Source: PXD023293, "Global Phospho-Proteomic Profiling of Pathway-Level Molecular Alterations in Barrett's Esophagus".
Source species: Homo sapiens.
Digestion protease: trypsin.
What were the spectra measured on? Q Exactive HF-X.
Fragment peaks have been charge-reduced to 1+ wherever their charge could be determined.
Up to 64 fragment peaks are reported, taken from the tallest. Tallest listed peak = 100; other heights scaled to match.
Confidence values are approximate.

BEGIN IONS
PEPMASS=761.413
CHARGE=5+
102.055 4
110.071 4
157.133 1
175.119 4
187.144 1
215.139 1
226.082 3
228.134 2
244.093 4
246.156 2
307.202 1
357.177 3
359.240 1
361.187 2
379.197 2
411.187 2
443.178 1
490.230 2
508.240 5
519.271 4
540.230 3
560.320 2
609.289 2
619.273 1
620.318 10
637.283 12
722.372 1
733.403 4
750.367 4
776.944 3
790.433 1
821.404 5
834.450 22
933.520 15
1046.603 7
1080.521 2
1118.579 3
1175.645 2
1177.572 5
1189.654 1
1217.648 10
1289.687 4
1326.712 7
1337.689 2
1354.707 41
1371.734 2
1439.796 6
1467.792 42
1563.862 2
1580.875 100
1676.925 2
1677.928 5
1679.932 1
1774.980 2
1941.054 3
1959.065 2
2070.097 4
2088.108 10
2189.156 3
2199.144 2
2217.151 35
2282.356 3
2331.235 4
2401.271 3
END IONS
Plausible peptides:
#1 [TMT6plex]-SGNTFRPEVHLLPPPSEELALNELVTLTC[Carbamidomethyl]LAR, probability 99%
PTMs: a TMT 6/10/11-plex tag on the N-terminus and carbamidomethylation on C29 | Elemental formula: C166[13C]4H277N44[15N]O51S | Bond coverage: 22 of 31 | Order taken from the database: S1-E8, P15-S16, L19-A20
Fragment matches:
  1580.88 b12
  1467.79 b11
  1354.71 b10
  2217.15 b18
  834.45 y7
  933.52 y8
  637.28 int(PPPSEE)
  1217.65 b9
  620.32 y5
  2088.11 b17
  1326.71 a10
  1046.60 y9
  1439.80 a11
  508.24 int(PPPSE)
  1677.93 b13
  519.27 y4
  175.12 y1
  1289.69 y11
  110.07 imm(H)
  244.09 int(NE)
  733.40 y6
  102.06 imm(E)
  2070.10 b17-18
  2401.27 b20
  540.23 int(PPSEE)
  1118.58 b8
  357.18 int(LNE)
  2189.16 a18
  1941.05 b16-18
  226.08 int(NE-18)
  1175.65 y10
  1959.07 b16
  228.13 int(LN)
  246.16 y2
  379.20 int(PPPS)
  1774.98 b14
  411.19 int(PPSE)
  1337.69 b10-17
  2199.14 b18-18
  215.14 int(TL)
  1189.65 a9
  187.14 int(TL-28)
  359.24 y3
  443.18 int(PSEE)